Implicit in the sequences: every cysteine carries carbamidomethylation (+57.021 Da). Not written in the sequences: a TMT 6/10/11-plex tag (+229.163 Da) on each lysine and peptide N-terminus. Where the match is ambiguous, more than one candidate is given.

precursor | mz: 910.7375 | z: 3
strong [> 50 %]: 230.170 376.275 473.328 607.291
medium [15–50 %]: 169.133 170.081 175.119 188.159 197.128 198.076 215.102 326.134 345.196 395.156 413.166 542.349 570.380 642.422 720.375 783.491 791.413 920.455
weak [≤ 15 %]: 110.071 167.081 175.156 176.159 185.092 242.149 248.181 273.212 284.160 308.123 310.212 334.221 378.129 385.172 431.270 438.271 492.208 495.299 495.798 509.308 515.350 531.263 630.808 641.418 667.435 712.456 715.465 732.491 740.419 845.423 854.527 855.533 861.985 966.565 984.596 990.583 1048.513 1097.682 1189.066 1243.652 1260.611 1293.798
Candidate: DFDIAEQNES[Phospho]S[Phospho]DEESLRK (0.99)
Modified residues: phosphorylation on S10 and phosphorylation on S11
Elemental formula: C102[13C]8H176N26[15N]2O48P2
Cleavages seen: 10 of 17
Species: Homo sapiens
Explained peaks: 376.28 (y1) | 732.49 (y4) | 431.27 (y5++) | 990.58 (y6) | 345.20 (b1) | 607.29 (b3) | 720.38 (b4) | 791.41 (b5) | 920.46 (b6) | 1048.51 (b7) | 515.35 (y2-NH3) | 715.47 (y4-NH3) | 230.17 (whole tag)

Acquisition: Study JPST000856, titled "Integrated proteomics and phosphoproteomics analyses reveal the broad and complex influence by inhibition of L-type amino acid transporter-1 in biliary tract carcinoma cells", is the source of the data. The sample was prepared from Homo sapiens. Sample details: strain: KKU-100; material: biliary tract cancer cells; extract: IMAC phosphopeptide enrichment. Cleaved with trypsin. Acquisition instrument: Q Exactive.